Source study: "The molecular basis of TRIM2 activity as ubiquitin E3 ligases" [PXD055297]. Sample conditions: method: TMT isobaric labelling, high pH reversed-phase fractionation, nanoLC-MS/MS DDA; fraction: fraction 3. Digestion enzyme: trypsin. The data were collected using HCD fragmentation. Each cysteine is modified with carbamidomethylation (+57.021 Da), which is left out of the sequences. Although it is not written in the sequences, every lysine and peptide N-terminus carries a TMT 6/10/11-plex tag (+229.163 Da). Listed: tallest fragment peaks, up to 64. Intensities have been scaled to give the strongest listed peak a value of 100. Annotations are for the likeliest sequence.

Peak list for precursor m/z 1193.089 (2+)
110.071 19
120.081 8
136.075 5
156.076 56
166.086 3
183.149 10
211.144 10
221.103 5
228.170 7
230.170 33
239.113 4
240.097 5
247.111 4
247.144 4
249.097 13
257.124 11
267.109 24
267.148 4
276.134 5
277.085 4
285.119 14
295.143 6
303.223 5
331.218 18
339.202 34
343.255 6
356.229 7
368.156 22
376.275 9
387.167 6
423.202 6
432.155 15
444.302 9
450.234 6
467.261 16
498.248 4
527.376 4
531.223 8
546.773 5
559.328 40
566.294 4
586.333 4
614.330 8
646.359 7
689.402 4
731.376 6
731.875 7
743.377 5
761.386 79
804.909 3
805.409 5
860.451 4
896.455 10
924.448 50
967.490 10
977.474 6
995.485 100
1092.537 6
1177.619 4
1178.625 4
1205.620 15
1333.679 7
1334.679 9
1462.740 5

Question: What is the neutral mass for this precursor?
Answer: 2384.163 Da, from (m/z − 1.00728) × 2.

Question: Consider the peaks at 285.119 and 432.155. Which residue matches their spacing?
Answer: The match is methionine (M) with oxidation: gap 147.036, residue mass 147.035.

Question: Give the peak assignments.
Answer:
110.071 → imm. H
120.081 → imm. F
136.075 → imm. Y
156.076 → y1
183.149 → int. PL-CO
211.144 → int. PL
230.170 → cleaved tag
247.111 → int. VM(ox)
247.144 → int. FV
257.124 → int. QQ
267.109 → y2-H2O
267.148 → int. FF-CO
276.134 → int. QF
277.085 → int. M(ox)E
285.119 → y2
295.143 → int. FF
303.223 → a1
331.218 → b1
339.202 → int. PLQ
368.156 → y3-CH4SO
423.202 → int. QFF
432.155 → y3
444.302 → b2
467.261 → int. PLQQ
531.223 → y4
559.328 → b3
566.294 → y5-CH4SO
614.330 → int. PLQQF
646.359 → b4
743.377 → b5-H2O
761.386 → b5
896.455 → a6
924.448 → b6
967.490 → a7
977.474 → b7-H2O
995.485 → b7
1092.537 → b8
1205.620 → b9
1333.679 → b10
1334.679 → b10 iso1

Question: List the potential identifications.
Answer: TLDSDYAPLQQFFVVM(ox)EH, 99%

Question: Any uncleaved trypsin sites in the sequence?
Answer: Zero.

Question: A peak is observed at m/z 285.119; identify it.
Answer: At m/z 285.119 the ion is y2, which denotes the last 2 residues (EH), charge 1+.

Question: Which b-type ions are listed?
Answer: b1, b2, b3, b4, b5, b6, b7, b8, b9 and b10.

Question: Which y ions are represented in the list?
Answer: y1, y2, y3 and y4.